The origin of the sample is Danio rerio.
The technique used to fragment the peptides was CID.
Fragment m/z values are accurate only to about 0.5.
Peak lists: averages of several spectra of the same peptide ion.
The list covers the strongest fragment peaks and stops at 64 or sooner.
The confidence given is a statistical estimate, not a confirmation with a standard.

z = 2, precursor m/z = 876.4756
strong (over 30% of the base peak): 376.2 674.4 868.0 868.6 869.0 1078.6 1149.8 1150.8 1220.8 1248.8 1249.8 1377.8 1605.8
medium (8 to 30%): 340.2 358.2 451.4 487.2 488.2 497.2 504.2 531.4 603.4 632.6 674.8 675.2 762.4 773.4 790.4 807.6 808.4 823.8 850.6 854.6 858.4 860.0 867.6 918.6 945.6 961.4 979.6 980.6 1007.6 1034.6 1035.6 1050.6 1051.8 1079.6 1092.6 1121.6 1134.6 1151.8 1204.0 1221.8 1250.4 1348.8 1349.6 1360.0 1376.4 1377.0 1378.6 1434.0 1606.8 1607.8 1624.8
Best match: RVIQYFATVAVQGGDK [confident, 99%]
Modified residues: none
Formula: C79H126N22O23
Intensity explained: 43%
Bonds covered: 10 of 15
Order not shown by the fragments: R1-Q4, A7-T8, G14-D15
Fragment matches: 358.2: y4-H2O, 376.2: y4, 487.2: y5-NH3, 497.2: b4, 504.2: y5, 603.4: y6, 632.6: a5, 674.4: y7, 773.4: y8, 790.4: b6-NH3, 807.6: b6, 850.6: a7, 867.6: p-H2O 2+, 945.6: y10, 979.6: b8, 1078.6: b9, 1079.6: b9 13C, 1092.6: y11, 1149.8: b10, 1248.8: b11, 1249.8: b11 13C, 1377.0: b12, 1434.0: b13, 1605.8: b15, 1606.8: b15 13C